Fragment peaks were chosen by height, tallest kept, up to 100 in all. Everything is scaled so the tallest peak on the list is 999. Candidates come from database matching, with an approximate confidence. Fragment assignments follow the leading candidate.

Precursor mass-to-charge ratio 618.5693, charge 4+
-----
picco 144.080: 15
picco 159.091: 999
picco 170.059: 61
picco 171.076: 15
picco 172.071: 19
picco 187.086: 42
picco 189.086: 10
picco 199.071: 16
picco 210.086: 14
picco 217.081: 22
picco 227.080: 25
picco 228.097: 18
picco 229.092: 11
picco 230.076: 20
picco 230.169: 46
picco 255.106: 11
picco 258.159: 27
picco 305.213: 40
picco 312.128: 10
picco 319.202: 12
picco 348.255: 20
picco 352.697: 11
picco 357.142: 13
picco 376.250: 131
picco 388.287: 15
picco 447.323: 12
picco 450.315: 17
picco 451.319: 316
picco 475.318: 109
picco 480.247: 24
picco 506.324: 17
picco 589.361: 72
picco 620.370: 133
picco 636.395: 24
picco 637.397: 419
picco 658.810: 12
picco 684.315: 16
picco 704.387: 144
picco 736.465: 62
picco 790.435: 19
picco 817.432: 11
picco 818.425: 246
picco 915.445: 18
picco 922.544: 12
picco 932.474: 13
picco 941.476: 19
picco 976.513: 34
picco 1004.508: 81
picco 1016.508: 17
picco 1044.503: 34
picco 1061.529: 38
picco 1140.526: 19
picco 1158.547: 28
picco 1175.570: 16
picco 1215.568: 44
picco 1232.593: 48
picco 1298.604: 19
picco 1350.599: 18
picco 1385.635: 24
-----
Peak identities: 159.091 immonium W | 171.076 int. TS-H2O | 172.071 int. GN | 189.086 int. TS | 199.071 int. SE-H2O | 217.081 int. SE | 229.092 int. GNG | 230.076 int. ND | 305.213 whole tag | 319.202 y2 2+ | 348.255 a1 | 376.250 b1 | 447.323 a2 | 451.319 y1 | 475.318 b2 | 589.361 b3 | 620.370 y2-NH3 | 637.397 y2 | 704.387 b4 | 736.465 y3 | 790.435 a5 | 818.425 b5 | 922.544 y4 | 976.513 a6 | 1004.508 b6 | 1044.503 b7-NH3 | 1061.529 b7 | 1158.547 b8-NH3 | 1175.570 b8 | 1215.568 b9-NH3 | 1232.593 b9
Candidate peptides:
- (+304.21)-AVNDNWGNGTSEWVWK(+304.21), probability 99%
Modifications: a TMTpro tag on the N-terminus and a TMTpro tag on K16; Precursor mass error: -1.8 ppm; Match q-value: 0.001

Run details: The enzyme used for digestion was trypsin. Spectra were acquired on Orbitrap Exploris 480. Fragment m/z values are singly charged equivalents where a charge could be assigned, and as recorded otherwise.